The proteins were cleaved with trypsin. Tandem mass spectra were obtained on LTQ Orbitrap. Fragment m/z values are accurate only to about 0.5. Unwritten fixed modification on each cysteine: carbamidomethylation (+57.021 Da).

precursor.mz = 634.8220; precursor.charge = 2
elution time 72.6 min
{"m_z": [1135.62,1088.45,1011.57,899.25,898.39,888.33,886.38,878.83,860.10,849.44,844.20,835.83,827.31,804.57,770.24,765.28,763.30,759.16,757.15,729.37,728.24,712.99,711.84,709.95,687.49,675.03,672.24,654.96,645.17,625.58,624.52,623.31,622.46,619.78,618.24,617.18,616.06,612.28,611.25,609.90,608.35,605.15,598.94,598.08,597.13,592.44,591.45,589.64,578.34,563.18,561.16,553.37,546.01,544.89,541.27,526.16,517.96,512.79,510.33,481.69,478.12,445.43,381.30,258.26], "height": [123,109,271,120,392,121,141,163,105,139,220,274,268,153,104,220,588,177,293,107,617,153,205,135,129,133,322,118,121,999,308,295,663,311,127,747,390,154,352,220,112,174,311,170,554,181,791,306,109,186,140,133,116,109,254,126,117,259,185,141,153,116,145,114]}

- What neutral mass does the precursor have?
  1267.629 Da, found by subtracting 1.00728 from the m/z and multiplying the difference by 2.

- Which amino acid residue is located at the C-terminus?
  Arginine, i.e. R.

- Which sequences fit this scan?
  1. AWIAVMSEAER[Label:13C(6)]	0.99

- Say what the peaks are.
  625.58: p-H2O++; 728.24: y6; 597.13: y5; 898.39: y8; 672.24: b6; 1011.57: y9; 827.31: y7; 541.27: b5; 759.16: b7; 598.08: y5 iso1; 888.33: b8; 899.25: y8 iso1; 1088.45: b10; 729.37: y6 iso1

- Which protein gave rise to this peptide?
  Protein kinase C and casein kinase substrate in neurons protein 2 (Pacsin2, Q9WVE8), residues 82 to 92.

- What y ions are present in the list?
  y5, y6, y7, y8 and y9.

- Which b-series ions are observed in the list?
  b5, b6, b7, b8 and b10.

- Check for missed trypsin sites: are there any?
  No missed sites.